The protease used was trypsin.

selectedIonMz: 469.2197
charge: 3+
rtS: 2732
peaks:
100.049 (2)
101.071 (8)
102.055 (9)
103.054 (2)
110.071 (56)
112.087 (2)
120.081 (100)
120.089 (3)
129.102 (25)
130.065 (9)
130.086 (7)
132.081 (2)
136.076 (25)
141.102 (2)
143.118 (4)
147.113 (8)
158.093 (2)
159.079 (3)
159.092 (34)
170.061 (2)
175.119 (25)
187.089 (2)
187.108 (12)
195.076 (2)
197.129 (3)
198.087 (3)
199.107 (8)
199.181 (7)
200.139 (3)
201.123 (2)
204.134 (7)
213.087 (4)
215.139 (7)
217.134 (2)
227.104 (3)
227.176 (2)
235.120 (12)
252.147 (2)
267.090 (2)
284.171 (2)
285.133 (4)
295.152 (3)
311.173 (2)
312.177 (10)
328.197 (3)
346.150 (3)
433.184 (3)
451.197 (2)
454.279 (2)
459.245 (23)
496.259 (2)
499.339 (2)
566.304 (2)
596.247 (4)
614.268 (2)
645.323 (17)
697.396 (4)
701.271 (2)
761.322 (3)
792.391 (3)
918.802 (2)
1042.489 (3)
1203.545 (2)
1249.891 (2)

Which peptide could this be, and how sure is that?
1. HPESYFWFHR [0.99]

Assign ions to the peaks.
- imm. E, 102.055
- imm. H, 110.071
- imm. R-NH3, 112.087
- imm. F, 120.081
- imm. Y, 136.076
- y1-NH3, 158.093
- imm. W, 159.092
- y1, 175.119
- internal-PE-CO, 199.107
- internal-PE, 227.104
- b2, 235.120
- internal-FH, 285.133
- y2-NH3, 295.152
- y2, 312.177
- b3-H2O, 346.150
- b4-H2O, 433.184
- b4, 451.197
- y3, 459.245
- b5-H2O, 596.247
- y4, 645.323
- b6, 761.322
- y5, 792.391
- y7, 1042.489

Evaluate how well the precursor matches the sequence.
Error +0.7 ppm vs. calculated m/z 469.2194.

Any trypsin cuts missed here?
No, none.